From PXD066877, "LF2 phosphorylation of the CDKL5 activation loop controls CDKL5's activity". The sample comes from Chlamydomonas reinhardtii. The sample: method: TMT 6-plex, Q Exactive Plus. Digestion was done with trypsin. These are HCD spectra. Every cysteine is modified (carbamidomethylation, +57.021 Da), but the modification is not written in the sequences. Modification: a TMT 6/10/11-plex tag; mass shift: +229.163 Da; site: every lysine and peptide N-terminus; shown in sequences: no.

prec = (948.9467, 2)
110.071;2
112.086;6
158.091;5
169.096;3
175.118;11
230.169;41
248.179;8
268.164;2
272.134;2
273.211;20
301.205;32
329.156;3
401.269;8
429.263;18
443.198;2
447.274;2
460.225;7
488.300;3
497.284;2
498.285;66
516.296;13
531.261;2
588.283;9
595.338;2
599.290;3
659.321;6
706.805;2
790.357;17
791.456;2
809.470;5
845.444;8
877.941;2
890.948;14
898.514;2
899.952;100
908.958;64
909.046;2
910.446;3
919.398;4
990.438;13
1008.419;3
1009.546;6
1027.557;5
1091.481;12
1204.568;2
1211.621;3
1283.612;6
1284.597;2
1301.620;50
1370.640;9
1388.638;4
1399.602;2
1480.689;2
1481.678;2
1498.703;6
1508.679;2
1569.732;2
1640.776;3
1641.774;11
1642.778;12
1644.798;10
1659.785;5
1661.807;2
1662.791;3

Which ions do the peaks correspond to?
112.086  immonium R-NH3
158.091  y(1)-NH3
175.118  y(1)
230.169  tag ion
272.134  y(3)-NH3
273.211  a(1)
301.205  b(1)
329.156  y(4)-NH3
401.269  a(2)
429.263  b(2)
443.198  y(6)-NH3
460.225  y(6)
498.285  b(3)-H3PO4
531.261  y(7)
588.283  y(8)
595.338  b(4)-H3PO4
659.321  y(9)
790.357  y(10)
809.470  b(6)-H3PO4
899.952  prec-H3PO4++
919.398  y(11)
990.438  y(12)
1009.546  b(8)-H3PO4
1091.481  y(13)
1204.568  y(14)
1211.621  b(10)-H3PO4
1283.612  y(15)-H2O
1284.597  y(15)-NH3
1301.620  y(15)
1370.640  y(16)-H3PO4
1498.703  y(17)-H3PO4

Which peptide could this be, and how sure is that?
AQS(ph)PLTAEMAGAGGGGGR, probability 99%

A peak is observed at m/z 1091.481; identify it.
The identity of the m/z 1091.481 peak is y(13): the last 13 residues (TAEMAGAGGGGGR), charge 1+.

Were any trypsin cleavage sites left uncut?
Zero missed sites.

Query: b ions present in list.
b1 and b2.

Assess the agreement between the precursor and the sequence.
The theoretical value, m/z 948.9455, yields a relative error of +1.3 ppm.